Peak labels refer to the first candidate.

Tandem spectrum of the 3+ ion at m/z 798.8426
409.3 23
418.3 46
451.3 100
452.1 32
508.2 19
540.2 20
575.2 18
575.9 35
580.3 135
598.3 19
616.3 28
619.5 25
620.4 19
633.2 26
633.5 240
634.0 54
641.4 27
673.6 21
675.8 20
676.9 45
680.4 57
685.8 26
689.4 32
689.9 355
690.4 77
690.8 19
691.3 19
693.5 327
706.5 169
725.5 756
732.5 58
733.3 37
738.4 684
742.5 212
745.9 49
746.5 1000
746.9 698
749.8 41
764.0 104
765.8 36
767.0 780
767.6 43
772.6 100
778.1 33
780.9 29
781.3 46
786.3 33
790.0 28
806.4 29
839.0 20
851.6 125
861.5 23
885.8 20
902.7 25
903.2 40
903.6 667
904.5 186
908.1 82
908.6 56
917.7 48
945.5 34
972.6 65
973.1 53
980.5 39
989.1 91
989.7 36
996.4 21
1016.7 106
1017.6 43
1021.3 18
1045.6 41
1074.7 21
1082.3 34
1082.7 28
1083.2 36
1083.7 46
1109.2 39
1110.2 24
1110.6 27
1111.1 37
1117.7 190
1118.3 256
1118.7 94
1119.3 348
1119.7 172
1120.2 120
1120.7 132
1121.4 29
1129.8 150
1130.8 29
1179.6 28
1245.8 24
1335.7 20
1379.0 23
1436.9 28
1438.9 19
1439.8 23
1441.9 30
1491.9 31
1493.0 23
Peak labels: 451.3: y1+ +K(+304.21), 580.3: y2+ +E, 693.5: y3+ +L, 903.6: y5+ +PL, 1016.7: y6+ +L, 1129.8: y7+ +L, 839.0: y9++ +K(+304.21)D, 989.1: y12++ +SNV, 418.3: b1+ +(+304.21)-I, 619.5: b3+ +SN, 575.9: b5++ +VK(+304.21), 633.5: b6++ +D, 1379.0: b7+ +L, 689.9: b7++, 1491.9: b8+ +L, 746.5: b8++, 851.6: b10++ +PL, 908.1: b11++ +L, 972.6: b12++ +E, 452.1: y1+ iso1, 904.5: y5+ iso1, 1017.6: y6+ iso1, 1130.8: y7+ iso1, 1493.0: b8+ iso1
Top hit: (+304.21)-ISNVK(+304.21)DLLPLLEK(+304.21)
How sure: confident
Modifications: a TMTpro tag on the N-terminus, a TMTpro tag on K5 and a TMTpro tag on K13
Theoretical neutral mass: 2393.5079 Da
Share of listed intensity explained: 37%
Backbone bonds with an ion: 10 of 12
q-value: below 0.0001
Source protein: Chaperonin GroEL (groEL, A0A291QB28)
Residues: 225-237
Organism: Streptomyces formicae

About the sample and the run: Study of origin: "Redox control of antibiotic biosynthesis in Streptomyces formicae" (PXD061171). Sampled organism(s): Streptomyces formicae. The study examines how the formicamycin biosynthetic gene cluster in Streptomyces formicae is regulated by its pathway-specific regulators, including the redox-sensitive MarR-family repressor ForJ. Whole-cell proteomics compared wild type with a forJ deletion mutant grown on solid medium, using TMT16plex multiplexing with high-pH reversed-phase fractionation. Conditions of this sample: material: whole-cell biomass; medium: SFM agar; time: 5 days growth. The protease used was trypsin. Precursors were fragmented using CID; instrument: Orbitrap Eclipse. Fragment masses are of low resolution, good to about 0.5 m/z.